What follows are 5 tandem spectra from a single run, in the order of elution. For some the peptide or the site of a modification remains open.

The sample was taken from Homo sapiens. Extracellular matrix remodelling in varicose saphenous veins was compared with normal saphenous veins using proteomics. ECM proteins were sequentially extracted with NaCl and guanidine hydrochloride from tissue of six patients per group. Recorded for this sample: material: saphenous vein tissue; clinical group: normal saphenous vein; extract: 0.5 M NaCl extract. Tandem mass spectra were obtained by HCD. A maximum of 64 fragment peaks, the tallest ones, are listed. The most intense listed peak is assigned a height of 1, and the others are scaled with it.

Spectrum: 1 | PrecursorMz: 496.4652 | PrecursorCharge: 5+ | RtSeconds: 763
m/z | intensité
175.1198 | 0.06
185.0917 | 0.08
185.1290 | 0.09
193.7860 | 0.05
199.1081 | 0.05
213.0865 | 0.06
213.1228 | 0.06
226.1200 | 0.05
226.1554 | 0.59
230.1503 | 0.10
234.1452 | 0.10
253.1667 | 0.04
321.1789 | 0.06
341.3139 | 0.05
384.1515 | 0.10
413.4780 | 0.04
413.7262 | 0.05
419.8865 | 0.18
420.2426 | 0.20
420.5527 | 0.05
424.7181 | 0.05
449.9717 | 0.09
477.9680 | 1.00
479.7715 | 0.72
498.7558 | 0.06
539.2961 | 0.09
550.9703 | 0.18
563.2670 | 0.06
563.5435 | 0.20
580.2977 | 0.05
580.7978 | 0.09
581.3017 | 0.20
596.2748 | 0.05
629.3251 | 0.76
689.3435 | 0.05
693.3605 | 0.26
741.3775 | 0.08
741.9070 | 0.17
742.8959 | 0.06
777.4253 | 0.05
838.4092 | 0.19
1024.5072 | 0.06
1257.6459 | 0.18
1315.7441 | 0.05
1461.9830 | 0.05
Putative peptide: KTPDGNKSPAPKPSDLRPGDVSSK, probability 99%
Ion assignments:
185.0917	internal-SP
199.1081	internal-TP
213.0865	internal-PD
213.1228	b2-17
226.1554	internal-PK
230.1503	b2
234.1452	y2
321.1789	y3
384.1515	internal-PDGN
419.8865	y12(3+)
420.2426	y4
479.7715	y9(2+)
498.7558	b10(2+)
550.9703	y16(3+)
580.7978	y11(2+)
596.2748	b6-17
629.3251	y12(2+)
689.3435	y7
693.3605	y13(2+)
741.3775	b7
741.9070	y14(2+)
777.4253	y15(2+)
1257.6459	y12

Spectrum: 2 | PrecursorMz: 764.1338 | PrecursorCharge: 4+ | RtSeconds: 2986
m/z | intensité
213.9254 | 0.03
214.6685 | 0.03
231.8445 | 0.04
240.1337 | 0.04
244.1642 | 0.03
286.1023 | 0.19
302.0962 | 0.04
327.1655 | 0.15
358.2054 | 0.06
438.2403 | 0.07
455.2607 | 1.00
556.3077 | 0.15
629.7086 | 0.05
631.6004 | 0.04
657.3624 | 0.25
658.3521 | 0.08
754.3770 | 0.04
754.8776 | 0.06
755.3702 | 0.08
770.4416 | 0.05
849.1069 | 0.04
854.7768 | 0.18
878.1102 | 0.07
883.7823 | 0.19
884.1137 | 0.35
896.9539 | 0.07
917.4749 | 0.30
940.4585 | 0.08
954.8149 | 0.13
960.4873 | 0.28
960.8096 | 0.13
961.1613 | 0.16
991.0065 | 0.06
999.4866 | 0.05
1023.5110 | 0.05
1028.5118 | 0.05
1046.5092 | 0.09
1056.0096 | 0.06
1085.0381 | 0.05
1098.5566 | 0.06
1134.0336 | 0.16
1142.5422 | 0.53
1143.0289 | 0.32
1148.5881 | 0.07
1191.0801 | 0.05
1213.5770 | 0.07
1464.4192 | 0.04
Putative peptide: SSETSGIARPEEGRPVVSGTGNDITTPPNK, probability 90%
Ion assignments:
286.1023	b3-18
358.2054	y3
438.2403	y4-17
455.2607	y4
556.3077	y5
657.3624	y6
770.4416	y7
854.7768	y25(3+)
883.7823	y26(3+)
884.1137	y26(3+) M+1
896.9539	y18-17(2+)
917.4749	y27(3+)
940.4585	b19-17(2+)
960.4873	y28(3+)
999.4866	b20(2+)
1085.0381	b22(2+)
1134.0336	b23-17(2+)
1142.5422	b23(2+)

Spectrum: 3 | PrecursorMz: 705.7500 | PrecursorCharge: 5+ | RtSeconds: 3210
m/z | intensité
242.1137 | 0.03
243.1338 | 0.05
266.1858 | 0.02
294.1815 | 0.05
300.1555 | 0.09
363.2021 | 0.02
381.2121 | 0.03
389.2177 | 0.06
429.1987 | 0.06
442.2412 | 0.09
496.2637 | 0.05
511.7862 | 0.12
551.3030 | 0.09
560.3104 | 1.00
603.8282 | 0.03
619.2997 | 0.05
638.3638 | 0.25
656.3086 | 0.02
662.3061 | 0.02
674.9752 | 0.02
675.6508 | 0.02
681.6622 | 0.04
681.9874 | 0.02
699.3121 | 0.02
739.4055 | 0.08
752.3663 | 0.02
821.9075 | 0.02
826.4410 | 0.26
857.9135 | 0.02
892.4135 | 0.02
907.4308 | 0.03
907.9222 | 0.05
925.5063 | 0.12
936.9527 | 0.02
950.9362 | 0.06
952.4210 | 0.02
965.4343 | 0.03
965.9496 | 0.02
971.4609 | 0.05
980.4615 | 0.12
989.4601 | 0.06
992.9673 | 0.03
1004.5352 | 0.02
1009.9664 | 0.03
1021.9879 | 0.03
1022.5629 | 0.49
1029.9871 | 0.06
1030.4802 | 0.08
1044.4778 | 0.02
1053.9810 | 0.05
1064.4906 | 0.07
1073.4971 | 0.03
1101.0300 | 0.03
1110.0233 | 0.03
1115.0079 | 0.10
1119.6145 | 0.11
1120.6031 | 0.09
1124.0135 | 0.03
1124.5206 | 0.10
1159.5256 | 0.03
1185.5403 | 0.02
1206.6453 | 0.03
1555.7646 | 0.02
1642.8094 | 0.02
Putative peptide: ADLEC[Carbamidomethyl]SSPYKPRPPQSSTGSTASPPVSTPVTGHK via the M+1 peak, probability 90%
Ion assignments:
243.1338	internal-LE
294.1815	internal-PPV
300.1555	b3
381.2121	internal-SPPV
389.2177	internal-PYK
429.1987	b4
442.2412	y4
511.7862	y10(2+)
551.3030	y11-18(2+)
560.3104	y11(2+)
603.8282	y12(2+)
638.3638	y6
739.4055	y7
826.4410	y8
907.4308	b16(2+)
925.5063	y9
950.9362	b17(2+)
992.9673	b18-17(2+)
1022.5629	y10
1029.9871	b19(2+)
1030.4802	b19(2+) M+1
1064.4906	b20-18(2+)
1073.4971	b20(2+)
1115.0079	b21-18(2+)
1119.6145	y11
1124.0135	b21(2+)
1124.5206	b21(2+) M+1
1159.5256	b22(2+)
1206.6453	y12

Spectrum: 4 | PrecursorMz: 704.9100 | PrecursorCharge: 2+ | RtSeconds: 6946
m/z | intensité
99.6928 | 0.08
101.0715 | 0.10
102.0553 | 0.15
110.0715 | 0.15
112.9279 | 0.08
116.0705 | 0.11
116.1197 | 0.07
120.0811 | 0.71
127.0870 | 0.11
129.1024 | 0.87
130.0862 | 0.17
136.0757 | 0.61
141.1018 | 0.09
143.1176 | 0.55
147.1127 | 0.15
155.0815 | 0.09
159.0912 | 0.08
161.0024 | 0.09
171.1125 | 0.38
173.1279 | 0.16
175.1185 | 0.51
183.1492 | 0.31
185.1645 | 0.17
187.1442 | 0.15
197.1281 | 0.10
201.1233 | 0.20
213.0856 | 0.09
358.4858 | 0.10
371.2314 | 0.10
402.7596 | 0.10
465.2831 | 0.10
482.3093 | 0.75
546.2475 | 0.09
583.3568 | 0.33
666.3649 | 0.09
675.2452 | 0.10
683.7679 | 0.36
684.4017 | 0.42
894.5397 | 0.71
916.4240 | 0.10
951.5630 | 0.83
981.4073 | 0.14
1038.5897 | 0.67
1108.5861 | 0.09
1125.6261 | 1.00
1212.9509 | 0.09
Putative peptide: GIISSGPITTPPLR, probability 99%
Ion assignments:
127.0870	internal-GP-28
143.1176	a2
155.0815	internal-GP
171.1125	b2
173.1279	internal-IS-28
175.1185	y1
201.1233	internal-IS
371.2314	b4
465.2831	y4-17
482.3093	y4
583.3568	y5
684.4017	y6
894.5397	y8
951.5630	y9
1038.5897	y10
1125.6261	y11

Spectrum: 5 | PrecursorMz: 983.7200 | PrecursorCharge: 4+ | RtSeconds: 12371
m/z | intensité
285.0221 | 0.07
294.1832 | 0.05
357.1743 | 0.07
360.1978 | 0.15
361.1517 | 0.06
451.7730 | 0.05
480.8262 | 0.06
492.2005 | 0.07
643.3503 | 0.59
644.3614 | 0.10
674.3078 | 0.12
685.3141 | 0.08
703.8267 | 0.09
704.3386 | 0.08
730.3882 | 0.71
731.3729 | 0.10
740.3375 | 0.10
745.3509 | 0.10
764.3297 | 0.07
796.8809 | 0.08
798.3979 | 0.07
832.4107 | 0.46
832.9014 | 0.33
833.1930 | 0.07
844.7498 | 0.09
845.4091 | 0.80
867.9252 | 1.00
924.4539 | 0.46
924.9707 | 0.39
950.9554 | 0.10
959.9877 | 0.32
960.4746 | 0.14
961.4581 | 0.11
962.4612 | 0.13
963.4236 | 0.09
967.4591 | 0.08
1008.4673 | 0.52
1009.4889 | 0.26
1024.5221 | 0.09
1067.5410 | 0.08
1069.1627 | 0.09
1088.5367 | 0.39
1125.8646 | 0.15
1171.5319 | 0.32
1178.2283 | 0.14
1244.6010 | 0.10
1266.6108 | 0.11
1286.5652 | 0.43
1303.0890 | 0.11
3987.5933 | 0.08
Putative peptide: ESDLAAHQDRVEQIAAIAQELN[Deamidated]ELDYYDSPSVNAR, probability 75% or ESDLAAHQDRVEQIAAIAQELNELDYYDSPSVNAR via the M+1 peak, probability 10% or another sequence or form, probability 15%
Deamidation and a 13C precursor both add about 1 Da.
Ion assignments, assuming the first:
357.1743	internal-VEQ
360.1978	y3
643.3503	y6
730.3882	y7
740.3375	b13(2+)
796.8809	b14(2+)
832.4107	b15(2+)
845.4091	y8
867.9252	b16(2+)
924.4539	b17(2+)
959.9877	b18(2+)
1008.4673	y9
1088.5367	b20(2+)
1171.5319	y10
1286.5652	y11